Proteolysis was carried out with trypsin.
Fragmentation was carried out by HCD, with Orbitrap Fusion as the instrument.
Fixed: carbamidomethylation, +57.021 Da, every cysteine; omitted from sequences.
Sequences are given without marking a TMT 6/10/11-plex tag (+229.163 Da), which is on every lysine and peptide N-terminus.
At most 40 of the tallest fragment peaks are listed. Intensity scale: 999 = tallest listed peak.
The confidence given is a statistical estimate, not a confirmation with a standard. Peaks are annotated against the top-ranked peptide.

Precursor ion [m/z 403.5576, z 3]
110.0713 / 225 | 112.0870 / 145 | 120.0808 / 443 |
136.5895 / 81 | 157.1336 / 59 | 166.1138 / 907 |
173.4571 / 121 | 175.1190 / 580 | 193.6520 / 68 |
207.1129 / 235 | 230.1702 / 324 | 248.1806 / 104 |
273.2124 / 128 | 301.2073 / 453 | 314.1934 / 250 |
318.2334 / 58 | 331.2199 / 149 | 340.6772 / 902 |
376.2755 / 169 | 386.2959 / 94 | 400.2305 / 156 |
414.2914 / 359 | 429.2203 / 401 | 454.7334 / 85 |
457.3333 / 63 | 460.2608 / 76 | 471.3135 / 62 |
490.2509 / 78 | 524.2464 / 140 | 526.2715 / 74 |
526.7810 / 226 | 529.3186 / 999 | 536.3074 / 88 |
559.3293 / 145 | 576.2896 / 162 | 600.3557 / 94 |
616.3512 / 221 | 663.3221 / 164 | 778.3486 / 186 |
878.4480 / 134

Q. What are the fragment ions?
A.
mz,ion
112.0870,imm. R-NH3
120.0808,imm. F
166.1138,y(2) 2+
175.1190,y(1)
230.1702,whole tag
273.2124,a(1)
301.2073,b(1)
314.1934,y(2)-NH3
331.2199,y(2)
340.6772,y(5) 2+
386.2959,a(2)
414.2914,b(2)
429.2203,y(3)-NH3
454.7334,y(7) 2+
529.3186,b(3)
576.2896,y(4)-NH3
616.3512,b(4)
663.3221,y(5)-NH3
778.3486,y(6)-NH3
878.4480,b(6)

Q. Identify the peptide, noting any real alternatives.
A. AIDSFDRR
Assignment confidence: secure

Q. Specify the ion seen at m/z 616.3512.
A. m/z 616.3512, ion b(4), the first 4 residues (AIDS), charge 1+.

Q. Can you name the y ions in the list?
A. y1, y2, y5 and y7.

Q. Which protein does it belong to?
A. Dynein axonemal heavy chain 10 (DNAH10, Q8IVF4), residues 4093 to 4100.